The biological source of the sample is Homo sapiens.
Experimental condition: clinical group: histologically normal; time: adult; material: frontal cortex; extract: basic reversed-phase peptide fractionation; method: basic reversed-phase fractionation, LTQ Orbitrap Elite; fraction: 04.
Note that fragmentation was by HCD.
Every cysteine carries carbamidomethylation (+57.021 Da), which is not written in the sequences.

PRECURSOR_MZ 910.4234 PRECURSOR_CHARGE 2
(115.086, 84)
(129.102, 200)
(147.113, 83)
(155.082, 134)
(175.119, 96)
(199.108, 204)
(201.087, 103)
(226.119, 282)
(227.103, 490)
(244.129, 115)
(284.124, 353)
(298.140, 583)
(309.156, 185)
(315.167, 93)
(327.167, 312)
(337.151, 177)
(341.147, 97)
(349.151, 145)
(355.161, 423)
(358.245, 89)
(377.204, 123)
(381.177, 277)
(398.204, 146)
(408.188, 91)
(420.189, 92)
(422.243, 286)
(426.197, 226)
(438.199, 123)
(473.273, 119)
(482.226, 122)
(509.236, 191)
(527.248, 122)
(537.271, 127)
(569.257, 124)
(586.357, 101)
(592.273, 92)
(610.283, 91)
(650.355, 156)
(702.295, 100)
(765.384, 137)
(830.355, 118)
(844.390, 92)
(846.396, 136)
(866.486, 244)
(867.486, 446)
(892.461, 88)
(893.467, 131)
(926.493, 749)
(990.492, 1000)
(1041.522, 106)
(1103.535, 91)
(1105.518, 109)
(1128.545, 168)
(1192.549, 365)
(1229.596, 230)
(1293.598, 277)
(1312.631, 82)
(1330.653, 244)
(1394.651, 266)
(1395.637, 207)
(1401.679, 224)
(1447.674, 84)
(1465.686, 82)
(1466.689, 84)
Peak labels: 147.113 = y1; 422.243 = y3; 537.271 = y4; 650.355 = y5; 765.384 = y6; 990.492 = y8; 1105.518 = y9; 1192.549 = y10; 1293.598 = y11; 1394.651 = y12; 1465.686 = y13; 846.396 = y15++; 226.119 = b3; 355.161 = b4; 426.197 = b5; 527.248 = b6; 830.355 = b9; 129.102 = y1-H2O; 358.245 = y3-CH4SO; 473.273 = y4-CH4SO; 586.357 = y5-CH4SO; 926.493 = y8-CH4SO; 1041.522 = y9-CH4SO; 1229.596 = y11-CH4SO; 1330.653 = y12-CH4SO; 1401.679 = y13-CH4SO; 1447.674 = y13-H2O; 337.151 = b4-H2O; 408.188 = b5-H2O; 509.236 = b6-H2O; 610.283 = b7-H2O; 327.167 = a4; 398.204 = a5; 284.124 = internal-GPE; 298.140 = internal-PEA; 341.147 = internal-DPQ; 569.257 = internal-PQDLD; 1466.689 = y13 iso1
Call: AGPEATTSDPQDLDM(+15.99)KK, probability 99%
Chemical formula: C74H122N20O31S; Monoisotopic mass: 1818.8306 Da; Error: +0.9 ppm; Explained intensity: 68%; Bond coverage: 13 of 16; Protein match: Paralemmin-1 (PALM, O75781); Taxon: Homo sapiens; Measured neutral mass: 1818.832 Da